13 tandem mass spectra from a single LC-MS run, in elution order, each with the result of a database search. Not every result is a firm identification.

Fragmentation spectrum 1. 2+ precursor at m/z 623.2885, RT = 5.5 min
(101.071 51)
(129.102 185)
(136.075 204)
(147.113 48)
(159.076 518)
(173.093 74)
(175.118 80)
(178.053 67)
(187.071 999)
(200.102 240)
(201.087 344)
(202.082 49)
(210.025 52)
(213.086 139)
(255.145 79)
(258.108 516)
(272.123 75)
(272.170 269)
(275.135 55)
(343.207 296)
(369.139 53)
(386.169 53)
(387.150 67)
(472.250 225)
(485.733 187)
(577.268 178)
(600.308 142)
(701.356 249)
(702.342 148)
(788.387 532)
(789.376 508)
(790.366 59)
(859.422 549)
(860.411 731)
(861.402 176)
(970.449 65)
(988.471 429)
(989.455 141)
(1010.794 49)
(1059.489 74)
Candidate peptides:
#1 DAAQ(deam)ASTQEAPR	99%
Stretches of unproven order: D1-A2
Matched peaks: immonium Q 101.071, a2+ 159.076, internal-AQ(deam)-CO 173.093, y1+ 175.118, b2+ 187.071, internal-AQ(deam) 201.087, y2-NH3+ 255.145, b3+ 258.108, internal-AAQ(deam) 272.123, y2+ 272.170, y3+ 343.207, b4-H2O+ 369.139, b4+ 387.150, y4+ 472.250, y9-H2O++ 485.733, y5+ 600.308, y6+ 701.356, y7+ 788.387, y8+ 859.422, y9-H2O+ 970.449, y9+ 988.471

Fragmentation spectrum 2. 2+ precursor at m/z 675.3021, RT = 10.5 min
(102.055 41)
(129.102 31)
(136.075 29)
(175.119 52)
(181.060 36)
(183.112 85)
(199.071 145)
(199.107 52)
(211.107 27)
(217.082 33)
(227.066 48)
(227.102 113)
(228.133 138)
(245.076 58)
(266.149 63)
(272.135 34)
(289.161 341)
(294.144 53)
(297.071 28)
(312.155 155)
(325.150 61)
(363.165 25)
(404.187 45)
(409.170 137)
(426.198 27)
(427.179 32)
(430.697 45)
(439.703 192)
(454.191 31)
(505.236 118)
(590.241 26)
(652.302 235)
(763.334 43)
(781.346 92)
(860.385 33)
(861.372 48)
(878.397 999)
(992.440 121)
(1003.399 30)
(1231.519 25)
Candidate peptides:
#1 (fo)-ESLNPEFTDNR	65%
#2 ES(fo)LNPEFTDNR	20%
These differ only in where the modification sits.
Matched peaks (best match): immonium E 102.055, y1+ 175.119, internal-PE-CO 199.107, a2+ 217.082, b2-H2O+ 227.066, internal-PE 227.102, internal-LN 228.133, b2+ 245.076, y2-NH3+ 272.135, y2+ 289.161, y3+ 404.187, y7-H2O++ 430.697, y7++ 439.703, b4-H2O+ 454.191, y4+ 505.236, internal-PEFTD 590.241, y5+ 652.302, y6-H2O+ 763.334, y6+ 781.346, y7-H2O+ 860.385, y7-NH3+ 861.372, y7+ 878.397, y8+ 992.440

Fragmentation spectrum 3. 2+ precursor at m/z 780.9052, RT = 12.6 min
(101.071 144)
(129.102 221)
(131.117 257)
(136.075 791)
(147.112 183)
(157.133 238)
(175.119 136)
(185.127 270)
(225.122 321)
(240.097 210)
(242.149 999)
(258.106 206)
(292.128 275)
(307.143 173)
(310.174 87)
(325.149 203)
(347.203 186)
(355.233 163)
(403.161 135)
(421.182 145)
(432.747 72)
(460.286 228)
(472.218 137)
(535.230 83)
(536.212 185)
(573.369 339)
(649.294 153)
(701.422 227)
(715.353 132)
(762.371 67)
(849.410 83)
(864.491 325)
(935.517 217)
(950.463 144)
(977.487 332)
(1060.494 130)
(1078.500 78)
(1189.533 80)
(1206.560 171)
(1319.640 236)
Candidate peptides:
#1 IQIQQTSLLN(deam)NC(cam)K	85%
#2 IQIQQTSLLNN(deam)C(cam)K	10%
These differ only in where the modification sits.
Stretches of unproven order: I1-Q2
Matched peaks (best match): immonium Q 101.071, y1-H2O+ 129.102, y1+ 147.112, b2-NH3+ 225.122, b2+ 242.149, y2+ 307.143, b3+ 355.233, y3+ 421.182, y4+ 536.212, y5+ 649.294, y12-H2O++ 715.353, y6+ 762.371, y7+ 849.410, y8+ 950.463, y9-H2O+ 1060.494, y9+ 1078.500, y10-NH3+ 1189.533, y10+ 1206.560, y11+ 1319.640

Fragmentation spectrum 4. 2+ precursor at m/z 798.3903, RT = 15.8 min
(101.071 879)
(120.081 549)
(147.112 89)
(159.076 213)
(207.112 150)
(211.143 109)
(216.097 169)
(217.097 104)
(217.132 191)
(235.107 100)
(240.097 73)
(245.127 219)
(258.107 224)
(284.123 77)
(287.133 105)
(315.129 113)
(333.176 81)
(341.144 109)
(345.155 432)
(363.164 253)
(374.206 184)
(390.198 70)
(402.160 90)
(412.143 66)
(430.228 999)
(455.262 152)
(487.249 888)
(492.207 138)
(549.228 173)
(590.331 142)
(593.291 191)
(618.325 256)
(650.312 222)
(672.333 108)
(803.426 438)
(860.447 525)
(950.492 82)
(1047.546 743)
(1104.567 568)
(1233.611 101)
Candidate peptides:
#1 FSQE(cam)PFPLYPGEK	50%
#2 FSQEPFPLYPGE(cam)K	25%
These differ only in where the modification sits.
Matched peaks (best match): immonium Q 101.071, immonium F 120.081, y1+ 147.112, a2+ 207.112, internal-PL 211.143, internal-SQ 216.097, b2-H2O+ 217.097, internal-PF-CO 217.132, b2+ 235.107, internal-PF 245.127, internal-E(cam)P 284.123, internal-QE(cam)-CO 287.133, internal-QE(cam) 315.129, y3+ 333.176, b3-H2O+ 345.155, b3+ 363.164, internal-PLY 374.206, internal-SQE(cam) 402.160, y4+ 430.228, internal-PFPL 455.262, b4+ 549.228, y5+ 593.291, internal-PFPLY 618.325, y11-H2O++ 672.333, y7+ 803.426, y8+ 950.492, y9+ 1047.546, y10+ 1233.611

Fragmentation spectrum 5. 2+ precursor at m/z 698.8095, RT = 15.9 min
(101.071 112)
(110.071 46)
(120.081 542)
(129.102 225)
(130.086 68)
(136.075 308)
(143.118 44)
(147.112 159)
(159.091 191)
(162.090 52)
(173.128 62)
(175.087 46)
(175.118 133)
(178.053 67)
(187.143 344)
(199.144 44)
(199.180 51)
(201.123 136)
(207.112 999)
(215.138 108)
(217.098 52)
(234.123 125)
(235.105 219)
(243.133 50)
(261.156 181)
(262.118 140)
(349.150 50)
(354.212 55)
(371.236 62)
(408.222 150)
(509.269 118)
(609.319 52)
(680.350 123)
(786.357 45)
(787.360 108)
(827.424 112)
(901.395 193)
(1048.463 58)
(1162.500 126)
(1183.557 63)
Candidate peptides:
#1 SFNFNN(deam)YTFNK	90%
#2 SFNFN(deam)NYTFNK	5%
These differ only in where the modification sits.
Stretches of unproven order: S1-F2, N6-Y7
Matched peaks (best match): immonium F 120.081, y1-H2O+ 129.102, y1-NH3+ 130.086, immonium Y 136.075, y1+ 147.112, a2+ 207.112, b2-H2O+ 217.098, internal-FN-CO 234.123, b2+ 235.105, y2+ 261.156, internal-FN 262.118, b3+ 349.150, y3+ 408.222, y4+ 509.269, y6+ 787.360, y7+ 901.395, y8+ 1048.463, y9+ 1162.500

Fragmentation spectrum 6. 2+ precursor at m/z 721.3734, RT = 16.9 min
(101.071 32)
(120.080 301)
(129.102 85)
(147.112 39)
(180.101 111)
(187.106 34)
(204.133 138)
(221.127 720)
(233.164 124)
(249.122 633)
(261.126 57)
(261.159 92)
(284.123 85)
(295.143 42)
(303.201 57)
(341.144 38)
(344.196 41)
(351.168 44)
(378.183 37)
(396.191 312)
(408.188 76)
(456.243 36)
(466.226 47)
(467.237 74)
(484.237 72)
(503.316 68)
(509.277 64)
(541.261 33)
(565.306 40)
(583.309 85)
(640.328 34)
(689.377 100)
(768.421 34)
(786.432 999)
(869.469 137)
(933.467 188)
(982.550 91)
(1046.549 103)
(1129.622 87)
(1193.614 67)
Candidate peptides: not identified

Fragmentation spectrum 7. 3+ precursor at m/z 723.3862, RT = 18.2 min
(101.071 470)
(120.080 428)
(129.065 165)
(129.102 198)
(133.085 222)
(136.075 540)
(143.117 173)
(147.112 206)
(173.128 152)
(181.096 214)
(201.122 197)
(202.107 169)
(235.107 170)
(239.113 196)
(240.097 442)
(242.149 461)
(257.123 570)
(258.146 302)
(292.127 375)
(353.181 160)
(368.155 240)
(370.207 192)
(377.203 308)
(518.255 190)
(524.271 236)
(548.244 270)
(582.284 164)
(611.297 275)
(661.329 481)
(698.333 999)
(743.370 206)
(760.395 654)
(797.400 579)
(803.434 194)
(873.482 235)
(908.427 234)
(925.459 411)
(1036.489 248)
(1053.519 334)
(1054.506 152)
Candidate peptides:
#1 YQQQIVILQQQVSSFTEK picked at isotope +1	99%
Stretches of unproven order: Y1-Q2, L8-Q9, T16-E17
Matched peaks: immonium Q 101.071, immonium F 120.080, y1-H2O+ 129.102, immonium Y 136.075, y1+ 147.112, internal-SF 235.107, internal-QI 242.149, internal-QQ 257.123, y2-H2O+ 258.146, b2+ 292.127, internal-QQI 370.207, y3+ 377.203, y9-H2O++ 518.255, y4+ 524.271, b4+ 548.244, y10-H2O++ 582.284, y5+ 611.297, b5+ 661.329, y6+ 698.333, b6-NH3+ 743.370, b6+ 760.395, y7+ 797.400, b7+ 873.482, y8-NH3+ 908.427, y8+ 925.459, y9-NH3+ 1036.489, y9+ 1053.519

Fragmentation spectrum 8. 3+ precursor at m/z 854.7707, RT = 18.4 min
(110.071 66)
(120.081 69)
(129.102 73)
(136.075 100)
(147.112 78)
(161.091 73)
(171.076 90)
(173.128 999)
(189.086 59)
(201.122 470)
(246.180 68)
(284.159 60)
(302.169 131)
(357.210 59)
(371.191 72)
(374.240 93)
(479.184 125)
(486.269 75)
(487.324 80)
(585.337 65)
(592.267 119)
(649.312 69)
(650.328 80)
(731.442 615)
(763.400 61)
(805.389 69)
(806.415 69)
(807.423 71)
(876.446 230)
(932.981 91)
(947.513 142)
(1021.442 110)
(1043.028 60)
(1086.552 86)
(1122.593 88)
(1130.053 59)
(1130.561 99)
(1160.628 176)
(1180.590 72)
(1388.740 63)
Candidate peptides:
#1 SLTSSGYLPEHDIGGVTDPFLQVK picked at isotope +2	99%
Stretches of unproven order: S1-L2, G6-Y7, P9-E10, D12-I13, G14-V16, T17-D18, P19-F20
Matched peaks: immonium H 110.071, immonium F 120.081, y1-H2O+ 129.102, immonium Y 136.075, y1+ 147.112, internal-TS-CO 161.091, internal-TS-H2O 171.076, a2+ 173.128, internal-TS 189.086, b2+ 201.122, y2+ 246.180, b3-H2O+ 284.159, b3+ 302.169, y3-NH3+ 357.210, b4-H2O+ 371.191, y3+ 374.240, internal-PEHD 479.184, internal-PFLQ 486.269, y4+ 487.324, internal-PFLQV 585.337, internal-PEHDI 592.267, y6+ 731.442, y14++ 763.400, y16++ 876.446, y17++ 932.981, y8+ 947.513, y19++ 1043.028, y20++ 1086.552, y21++ 1130.053, y21++ isotope 1130.561, y11+ 1160.628, y22++ 1180.590, y13+ 1388.740

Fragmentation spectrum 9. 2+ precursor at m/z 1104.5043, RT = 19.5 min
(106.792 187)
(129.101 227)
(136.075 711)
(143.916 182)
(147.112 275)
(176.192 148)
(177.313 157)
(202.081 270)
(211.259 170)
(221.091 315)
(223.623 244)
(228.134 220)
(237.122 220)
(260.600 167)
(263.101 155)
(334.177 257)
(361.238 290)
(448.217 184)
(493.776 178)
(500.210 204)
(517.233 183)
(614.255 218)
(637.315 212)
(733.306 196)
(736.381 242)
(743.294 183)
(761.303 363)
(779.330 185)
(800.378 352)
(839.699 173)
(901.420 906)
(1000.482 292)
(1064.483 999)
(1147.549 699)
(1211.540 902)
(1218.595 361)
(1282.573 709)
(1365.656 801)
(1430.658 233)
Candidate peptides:
#1 YGLNSNEFAFYTYM(ox)ETLK picked at isotope +1	99%
Stretches of unproven order: Y1-G2, S5-F8, M14-E15, T16-L17
Matched peaks: y1-H2O+ 129.101, immonium Y 136.075, y1+ 147.112, b2+ 221.091, b3+ 334.177, y3+ 361.238, b4+ 448.217, b5-H2O+ 517.233, y5+ 637.315, y6-CH4SO+ 736.381, b7-NH3+ 761.303, y6+ 800.378, y7+ 901.420, y8+ 1064.483, y9-CH4SO+ 1147.549, y9+ 1211.540, y10-CH4SO+ 1218.595, y10+ 1282.573, y11-CH4SO+ 1365.656

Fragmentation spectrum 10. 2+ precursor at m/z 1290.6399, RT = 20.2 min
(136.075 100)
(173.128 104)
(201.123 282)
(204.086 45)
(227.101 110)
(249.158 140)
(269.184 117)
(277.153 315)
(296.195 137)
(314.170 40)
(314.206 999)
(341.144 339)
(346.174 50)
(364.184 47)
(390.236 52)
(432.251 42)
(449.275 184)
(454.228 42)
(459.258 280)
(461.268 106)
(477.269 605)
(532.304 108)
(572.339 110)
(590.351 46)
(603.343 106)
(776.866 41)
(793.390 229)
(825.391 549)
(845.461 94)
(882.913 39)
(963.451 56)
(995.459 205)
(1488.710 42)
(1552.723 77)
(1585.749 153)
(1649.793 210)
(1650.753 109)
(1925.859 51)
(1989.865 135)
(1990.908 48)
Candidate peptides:
#1 SILYIPENPPSNM(ox)FDLEAAGSGLK picked at isotope +1	90%
Stretches of unproven order: S1-I2, P6-N8, P10-D15, L16-E17, G20-K24
Matched peaks: immonium Y 136.075, a2+ 173.128, b2+ 201.123, internal-PE 227.101, internal-LY-CO 249.158, internal-LY 277.153, b3-H2O+ 296.195, internal-LEA 314.170, b3+ 314.206, internal-PEN 341.144, internal-ILY 390.236, a4+ 449.275, internal-IPEN 454.228, b4-H2O+ 459.258, y5+ 461.268, b4+ 477.269, y6+ 532.304, b5-H2O+ 572.339, b5+ 590.351, y7+ 603.343, y15++ 776.866, y16-CH4SO++ 793.390, y16++ 825.391, y9+ 845.461, y19++ 995.459, y15+ 1552.723

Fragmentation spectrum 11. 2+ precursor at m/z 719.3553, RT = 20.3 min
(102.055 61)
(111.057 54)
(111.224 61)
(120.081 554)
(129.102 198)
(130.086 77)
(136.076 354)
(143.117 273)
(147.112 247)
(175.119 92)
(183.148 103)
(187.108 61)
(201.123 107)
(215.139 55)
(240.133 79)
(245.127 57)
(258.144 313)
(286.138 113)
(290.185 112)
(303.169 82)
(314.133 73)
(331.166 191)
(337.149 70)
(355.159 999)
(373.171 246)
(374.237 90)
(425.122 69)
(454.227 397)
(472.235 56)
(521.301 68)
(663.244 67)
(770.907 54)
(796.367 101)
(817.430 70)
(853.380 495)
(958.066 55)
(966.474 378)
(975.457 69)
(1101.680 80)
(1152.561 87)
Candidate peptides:
#1 (fo)-SGISVIGC(cam)DFNIK	55%
#2 SGIS(fo)VIGC(cam)DFNIK	20%
#3 S(fo)GISVIGC(cam)DFNIK	10%
These differ only in where the modification sits.
Matched peaks (best match): immonium F 120.081, y1-H2O+ 129.102, y1-NH3+ 130.086, y1+ 147.112, internal-SV 187.108, internal-IS 201.123, a3+ 258.144, b3+ 286.138, b4-H2O+ 355.159, b4+ 373.171, y3+ 374.237, b5-H2O+ 454.227, b5+ 472.235, y4+ 521.301, y6+ 796.367, y7+ 853.380, y8+ 966.474, y10+ 1152.561

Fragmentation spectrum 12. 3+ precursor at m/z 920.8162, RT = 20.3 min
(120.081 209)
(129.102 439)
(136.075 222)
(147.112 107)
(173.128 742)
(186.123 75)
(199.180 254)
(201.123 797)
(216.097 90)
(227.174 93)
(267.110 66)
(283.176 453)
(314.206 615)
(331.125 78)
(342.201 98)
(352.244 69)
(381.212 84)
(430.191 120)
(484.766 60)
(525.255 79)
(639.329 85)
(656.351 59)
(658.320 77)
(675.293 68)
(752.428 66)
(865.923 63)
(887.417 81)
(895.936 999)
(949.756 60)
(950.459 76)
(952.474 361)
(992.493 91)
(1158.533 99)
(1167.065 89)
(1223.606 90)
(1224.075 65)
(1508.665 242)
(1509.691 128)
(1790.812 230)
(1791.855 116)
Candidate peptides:
#1 SILIDNTVIPGKPEQYSFVNYFSK picked at isotope +1	90%
Stretches of unproven order: S1-I2, D5-N6, T7-V8, P10-V19, N20-Y21, F22-S23
Matched peaks: immonium F 120.081, y1-H2O+ 129.102, immonium Y 136.075, y1+ 147.112, a2+ 173.128, internal-GK 186.123, internal-IL-CO 199.180, b2+ 201.123, internal-NT 216.097, internal-IL 227.174, internal-PGK 283.176, b3+ 314.206, internal-DNT 331.125, internal-LID 342.201, y3+ 381.212, internal-DNTV 430.191, b6-NH3+ 639.329, b6+ 656.351, y5+ 658.320, y7-NH3+ 887.417, y15++ 895.936, y16++ 952.474, y20++ 1167.065, y21++ 1223.606

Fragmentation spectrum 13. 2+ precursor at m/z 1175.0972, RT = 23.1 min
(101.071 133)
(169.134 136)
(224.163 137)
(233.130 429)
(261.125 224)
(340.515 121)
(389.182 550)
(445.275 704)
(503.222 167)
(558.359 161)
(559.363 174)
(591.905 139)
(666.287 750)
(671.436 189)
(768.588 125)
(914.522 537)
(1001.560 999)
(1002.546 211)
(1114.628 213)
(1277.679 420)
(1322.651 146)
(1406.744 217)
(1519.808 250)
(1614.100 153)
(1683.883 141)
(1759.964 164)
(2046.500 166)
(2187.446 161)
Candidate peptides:
#1 M(ox)IQNYYLEYISGADILGLQK picked at isotope +1	99%
Stretches of unproven order: M1-I2, G12-D14, G17-K20
Matched peaks: immonium Q 101.071, a2+ 233.130, b2+ 261.125, b3+ 389.182, y4+ 445.275, b4+ 503.222, y5+ 558.359, y5+ isotope 559.363, b5+ 666.287, y6+ 671.436, y9+ 914.522, y10+ 1001.560, y11+ 1114.628, y12+ 1277.679, y13+ 1406.744, y14+ 1519.808

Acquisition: Species listed for the study: Dictyostelium discoideum and Salmonella enterica subsp. enterica serovar Typhimurium str. 14028S. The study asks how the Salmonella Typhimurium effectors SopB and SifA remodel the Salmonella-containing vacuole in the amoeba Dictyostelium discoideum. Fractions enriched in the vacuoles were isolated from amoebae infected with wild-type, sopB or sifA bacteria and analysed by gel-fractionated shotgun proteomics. The sample: fraction: gel slice 3. enzyme=trypsin. Instrument: Q Exactive, HCD.